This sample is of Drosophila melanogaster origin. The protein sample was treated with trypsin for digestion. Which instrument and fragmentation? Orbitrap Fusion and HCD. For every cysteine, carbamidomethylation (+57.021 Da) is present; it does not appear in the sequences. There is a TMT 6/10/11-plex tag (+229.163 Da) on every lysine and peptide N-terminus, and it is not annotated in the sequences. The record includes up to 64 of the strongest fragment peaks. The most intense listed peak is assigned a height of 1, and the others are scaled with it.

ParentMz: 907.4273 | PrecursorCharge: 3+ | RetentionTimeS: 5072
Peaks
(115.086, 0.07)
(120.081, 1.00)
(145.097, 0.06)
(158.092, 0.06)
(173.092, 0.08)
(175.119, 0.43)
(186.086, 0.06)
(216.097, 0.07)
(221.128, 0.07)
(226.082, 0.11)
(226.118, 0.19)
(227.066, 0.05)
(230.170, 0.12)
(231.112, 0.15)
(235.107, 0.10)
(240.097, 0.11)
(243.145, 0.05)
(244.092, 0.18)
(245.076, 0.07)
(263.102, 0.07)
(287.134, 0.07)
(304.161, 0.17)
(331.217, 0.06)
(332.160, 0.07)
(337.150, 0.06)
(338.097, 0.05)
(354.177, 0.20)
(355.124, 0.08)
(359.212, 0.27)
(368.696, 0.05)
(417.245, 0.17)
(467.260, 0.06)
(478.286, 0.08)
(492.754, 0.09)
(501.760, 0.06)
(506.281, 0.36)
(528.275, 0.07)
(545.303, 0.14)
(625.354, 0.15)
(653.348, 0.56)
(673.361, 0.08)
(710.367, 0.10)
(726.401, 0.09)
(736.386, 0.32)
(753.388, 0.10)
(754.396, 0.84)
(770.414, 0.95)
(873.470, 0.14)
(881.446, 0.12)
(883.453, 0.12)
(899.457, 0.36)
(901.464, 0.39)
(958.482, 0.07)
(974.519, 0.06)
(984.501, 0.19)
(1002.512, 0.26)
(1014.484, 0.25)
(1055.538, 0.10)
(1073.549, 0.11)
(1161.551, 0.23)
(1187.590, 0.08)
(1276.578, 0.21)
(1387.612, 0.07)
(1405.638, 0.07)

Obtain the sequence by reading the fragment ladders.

A precursor at m/z 907.4273 with charge 3+ means a neutral mass of 2719.260 Da.

y series, read from the C-terminus, beginning at water plus a proton (19.018):
y1 175.119: +156.101 = R
y2 304.161: +129.042 = E
y3 417.245: +113.084 = L/I
y4 545.303: +128.058 = Q
y5 673.361: +128.058 = Q
y6 770.414: +97.053 = P
y7 899.457: +129.043 = E
y8 1014.484: +115.027 = D
y9 1161.551: +147.067 = F
y10 1276.578: +115.027 = D
Delta mass, final y ion to intact peptide (MH+): 1443.69 = an unresolved gap

Starting from a proton (1.007), the b series reads from the N-terminus:
b1 359.212: +358.205 = E with the terminal +229.16
b2 506.281: +147.069 = F
b3 653.348: +147.067 = F
b4 754.396: +101.048 = T
b5 901.464: +147.068 = F
b6 1002.512: +101.048 = T
b7 1073.549: +71.037 = A
b8 1187.590: +114.041 = N

Joining the ladders at b 1187.590 and y 1276.578: 257.11 = maybe A + W, or E + Q; order not shown

Together the steps give EFFTFTAN[257.11]DFDEPQQLER, with each open stretch written as its mass. Each L may be isoleucine.

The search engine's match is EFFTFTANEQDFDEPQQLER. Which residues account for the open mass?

257.11 Da is EQ, whose residues add up to 257.101.
Peptide mass: 2719.260 Da (calculated).

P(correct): 99%
Peak assignments: 120.081 (Imm-F), 145.097 (int(TA-CO)), 158.092 (y1-NH3), 173.092 (int(TA)), 175.119 (y1), 186.086 (int(AN)), 216.097 (int(NE-CO)), 226.082 (int(NE-H2O)), 226.118 (int(PQ)), 227.066 (int(DE-H2O)), 230.170 (whole tag), 235.107 (int(DF-CO)), 244.092 (int(NE)), 245.076 (int(DE)), 263.102 (int(DF)), 287.134 (y2-NH3), 304.161 (y2), 331.217 (a1), 354.177 (int(PQQ)), 359.212 (b1), 417.245 (y3), 467.260 (int(PQQL)), 478.286 (a2), 506.281 (b2), 528.275 (y4-NH3), 545.303 (y4), 625.354 (a3), 653.348 (b3), 673.361 (y5), 726.401 (a4), 736.386 (b4-H2O), 753.388 (y6-NH3), 754.396 (b4), 770.414 (y6), 873.470 (a5), 881.446 (y7-H2O), 883.453 (b5-H2O), 899.457 (y7), 901.464 (b5), 974.519 (a6), 984.501 (b6-H2O), 1002.512 (b6), 1014.484 (y8), 1055.538 (b7-H2O), 1073.549 (b7), 1161.551 (y9), 1187.590 (b8), 1276.578 (y10), 1387.612 (y11-NH3)